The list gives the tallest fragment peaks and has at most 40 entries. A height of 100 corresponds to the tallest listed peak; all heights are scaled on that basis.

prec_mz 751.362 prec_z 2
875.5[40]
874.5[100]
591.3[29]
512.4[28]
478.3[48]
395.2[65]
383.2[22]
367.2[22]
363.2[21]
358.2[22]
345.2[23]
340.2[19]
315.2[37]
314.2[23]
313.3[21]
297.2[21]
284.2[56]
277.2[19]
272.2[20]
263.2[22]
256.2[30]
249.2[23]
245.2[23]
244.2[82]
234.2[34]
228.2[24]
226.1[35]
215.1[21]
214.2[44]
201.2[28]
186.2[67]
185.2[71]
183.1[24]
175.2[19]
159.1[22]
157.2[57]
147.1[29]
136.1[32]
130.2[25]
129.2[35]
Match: LAENAEPWIDESK, probability 0.99
PTMs: none
Intensity explained: 40%
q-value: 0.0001
Residues whose order the peaks leave open: L1-A2, N4-E6, P7-W8
Assignments:
  129.2 y1-H2O
  147.1 y1
  157.2 a2
  159.1 Imm-W
  185.2 b2
  234.2 y2
  297.2 b3-NH3
  314.2 b3
  345.2 y3-H2O
  363.2 y3
  478.3 y4
  591.3 y5
  874.5 y7
  875.5 y7 M+1

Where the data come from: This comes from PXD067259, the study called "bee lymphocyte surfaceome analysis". The material is from Apis mellifera. Sample details: material: hemocytes; extract: cell-surface tryptic shaving peptides. Proteolysis was carried out with trypsin. Instrument: Orbitrap Exploris 240; fragmentation: HCD. Expect fragment mass errors of up to 0.5 m/z.